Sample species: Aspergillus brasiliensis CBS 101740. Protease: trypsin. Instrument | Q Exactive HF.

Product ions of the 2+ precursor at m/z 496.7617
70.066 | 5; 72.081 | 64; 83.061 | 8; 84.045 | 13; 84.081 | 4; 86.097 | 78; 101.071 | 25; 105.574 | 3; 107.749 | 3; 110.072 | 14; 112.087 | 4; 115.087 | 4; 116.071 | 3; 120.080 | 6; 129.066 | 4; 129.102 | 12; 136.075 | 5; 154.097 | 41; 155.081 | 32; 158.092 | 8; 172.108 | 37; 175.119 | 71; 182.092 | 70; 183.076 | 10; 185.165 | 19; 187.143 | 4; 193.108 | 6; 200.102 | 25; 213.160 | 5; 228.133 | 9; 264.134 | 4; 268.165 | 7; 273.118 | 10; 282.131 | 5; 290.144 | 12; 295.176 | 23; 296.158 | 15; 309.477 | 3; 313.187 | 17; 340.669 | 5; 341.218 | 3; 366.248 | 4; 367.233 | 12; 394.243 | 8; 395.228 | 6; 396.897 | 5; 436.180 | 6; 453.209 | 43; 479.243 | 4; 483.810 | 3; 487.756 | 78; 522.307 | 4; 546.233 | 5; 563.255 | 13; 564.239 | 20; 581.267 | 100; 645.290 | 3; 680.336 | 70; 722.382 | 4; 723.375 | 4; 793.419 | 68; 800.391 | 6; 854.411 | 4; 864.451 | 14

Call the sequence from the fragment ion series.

Precursor (2+) at m/z 496.7617: neutral mass 991.509 Da.

y series, C-terminal residue first, counted from water plus a proton (19.018):
y1 175.119: +156.101 = R
y2 290.144: +115.025 = D
y3 453.209: +163.065 = Y
y4 581.267: +128.058 = Q
y5 680.336: +99.069 = V
y6 793.419: +113.083 = L/I
y7 864.451: +71.032 = A
From: last y ion; to: whole peptide (MH+); difference: 128.07 = Q

Here is the b series, read from the N-terminus and starting from a proton (1.007):
b2 200.102: +199.095 = tentatively A + Q, order unknown
b3 313.187: +113.085 = L/I

The peptide QALVQYDR is the match, with a theoretical mass of 991.509 Da. Telling L from I takes more than these masses.

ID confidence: 99%
Peak assignments: imm. V = 72.081; imm. Q-NH3 = 84.045; imm. L/I = 86.097; a1 = 101.071; imm. R-NH3 = 112.087; imm. Y = 136.075; y1-NH3 = 158.092; a2 = 172.108; y1 = 175.119; b2-H2O = 182.092; b2-NH3 = 183.076; internal LV-CO = 185.165; b2 = 200.102; internal LV = 213.160; internal VQ = 228.133; y2-NH3 = 273.118; y4-H2O++ = 282.131; y2 = 290.144; b3-H2O = 295.176; b3-NH3 = 296.158; b3 = 313.187; y5++ = 340.669; internal LVQ = 341.218; b4-H2O = 394.243; b4-NH3 = 395.228; y3-NH3 = 436.180; y3 = 453.209; precursor-H2O++ = 487.756; b5-H2O = 522.307; y4-H2O = 563.255; y4-NH3 = 564.239; y4 = 581.267; y5 = 680.336; y6 = 793.419; b7-H2O = 800.391; y7 = 864.451